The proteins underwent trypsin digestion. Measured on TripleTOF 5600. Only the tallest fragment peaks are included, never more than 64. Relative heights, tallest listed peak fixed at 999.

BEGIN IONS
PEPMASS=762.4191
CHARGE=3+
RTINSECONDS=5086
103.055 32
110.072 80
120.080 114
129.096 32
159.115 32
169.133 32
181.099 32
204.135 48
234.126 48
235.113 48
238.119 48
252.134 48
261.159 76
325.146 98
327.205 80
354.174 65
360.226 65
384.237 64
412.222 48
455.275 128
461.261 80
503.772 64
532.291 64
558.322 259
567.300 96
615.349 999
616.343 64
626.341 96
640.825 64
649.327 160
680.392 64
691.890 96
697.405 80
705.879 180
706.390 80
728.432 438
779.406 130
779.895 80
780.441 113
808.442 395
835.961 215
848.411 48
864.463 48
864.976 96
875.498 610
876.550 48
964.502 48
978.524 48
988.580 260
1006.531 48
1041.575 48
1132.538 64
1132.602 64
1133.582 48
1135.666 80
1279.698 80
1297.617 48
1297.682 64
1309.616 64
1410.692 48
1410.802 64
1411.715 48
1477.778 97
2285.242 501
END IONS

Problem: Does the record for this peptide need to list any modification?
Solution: No reportable modification.

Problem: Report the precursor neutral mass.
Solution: 2284.235 Da. Working: subtract the proton mass 1.00728 from the m/z, then multiply by 3.

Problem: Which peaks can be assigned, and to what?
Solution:
615.35: y7
875.50: y9
2285.24: prec
728.43: y8
808.44: b8
988.58: y10
558.32: y6
835.96: b16^2
705.88: b14^2
649.33: b13^2
779.41: b15^2
455.28: b5
120.08: imm(F)
1477.78: y15
567.30: b12-NH3^2
1135.67: y11
1279.70: y13
261.16: int. FL
360.23: y4
680.39: b7
1132.60: b12-H2O
1297.68: b13
384.24: int. GLGR
503.77: b10^2
532.29: b11^2
640.83: b13-NH3^2
204.14: y2
412.22: int. PTGVG
864.46: b17^2
1006.53: b10
1041.58: b21^2
1133.58: b12-NH3

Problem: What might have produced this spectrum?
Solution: AGLGRPQQPTGSFLFLGPTGVGK 0.99